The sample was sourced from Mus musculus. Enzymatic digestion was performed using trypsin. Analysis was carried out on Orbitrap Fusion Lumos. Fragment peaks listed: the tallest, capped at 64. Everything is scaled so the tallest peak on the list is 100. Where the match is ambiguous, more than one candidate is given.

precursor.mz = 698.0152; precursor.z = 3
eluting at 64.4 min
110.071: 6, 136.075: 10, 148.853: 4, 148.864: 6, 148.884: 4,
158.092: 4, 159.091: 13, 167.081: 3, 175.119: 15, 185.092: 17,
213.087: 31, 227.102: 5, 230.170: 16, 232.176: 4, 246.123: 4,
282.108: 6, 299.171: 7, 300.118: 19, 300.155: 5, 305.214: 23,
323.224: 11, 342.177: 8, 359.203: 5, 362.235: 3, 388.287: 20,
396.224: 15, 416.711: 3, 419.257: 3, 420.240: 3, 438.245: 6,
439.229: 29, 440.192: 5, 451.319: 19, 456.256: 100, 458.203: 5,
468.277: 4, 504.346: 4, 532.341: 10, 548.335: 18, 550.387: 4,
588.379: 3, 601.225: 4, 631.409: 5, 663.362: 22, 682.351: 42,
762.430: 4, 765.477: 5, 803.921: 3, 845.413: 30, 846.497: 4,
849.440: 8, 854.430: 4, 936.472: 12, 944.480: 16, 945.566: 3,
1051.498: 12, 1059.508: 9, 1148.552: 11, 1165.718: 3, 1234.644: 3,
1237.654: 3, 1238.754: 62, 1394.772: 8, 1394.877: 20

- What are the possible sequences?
  PDSWDK[TMTpro]DVYPEPPSR [99%]

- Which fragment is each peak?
  136.075 = immonium Y, 158.092 = y1-NH3, 159.091 = immonium W, 175.119 = y1, 185.092 = a2, 213.087 = b2, 227.102 = PE internal, 282.108 = b3-H2O, 300.118 = b3, 305.214 = cleaved tag, 342.177 = y3-NH3, 359.203 = y3, 438.245 = y4-H2O, 439.229 = y4-NH3, 456.256 = y4, 548.335 = DK[TMTpro] internal, 601.225 = b5, 663.362 = DK[TMTpro]D internal, 682.351 = y6, 762.430 = DK[TMTpro]DV internal, 803.921 = y11++, 845.413 = y7, 849.440 = WDK[TMTpro]D internal, 944.480 = y8, 1059.508 = y9, 1148.552 = b7

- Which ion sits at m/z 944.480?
  Peak m/z 944.480 -> y8: the last 8 residues (VYPEPPSR), charge 1+.

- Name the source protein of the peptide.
  NADH dehydrogenase [ubiquinone] 1 beta subcomplex subunit 10 (Ndufb10, Q9DCS9), residues 2 to 16.